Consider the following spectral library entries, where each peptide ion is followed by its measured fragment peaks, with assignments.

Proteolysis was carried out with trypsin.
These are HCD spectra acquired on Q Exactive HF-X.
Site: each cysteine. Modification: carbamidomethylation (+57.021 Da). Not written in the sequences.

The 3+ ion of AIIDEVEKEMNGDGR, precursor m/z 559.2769
102.057	6	imm(E)
120.083	40	?
129.104	19	?
136.077	5	?
147.115	7	?
157.136	100	a2
173.131	5	?
185.131	39	b2
199.183	9	?
201.126	12	int(ID-CO)
217.082	6	?
219.152	7	?
229.121	19	int(ID)
232.144	41	y2
240.137	10	?
245.078	15	int(DE)
262.122	21	?
344.150	7	int(DEV)
346.212	5	?
358.165	19	int(IDE)
375.208	6	?
401.224	5	?
404.194	9	y4
453.714	10	y8++
509.229	7	y9-H2O++
518.237	21	y5
562.308	5	?
567.773	13	y10++
623.287	7	y11-H2O++
632.293	17	y11++
649.280	18	y6
673.398	12	?
689.808	42	y12++
744.435	15	?
746.351	47	y13++
747.374	8	?
778.325	24	y7
857.520	10	?
906.421	16	y8
1035.466	16	y9
Assignment confidence: almost certain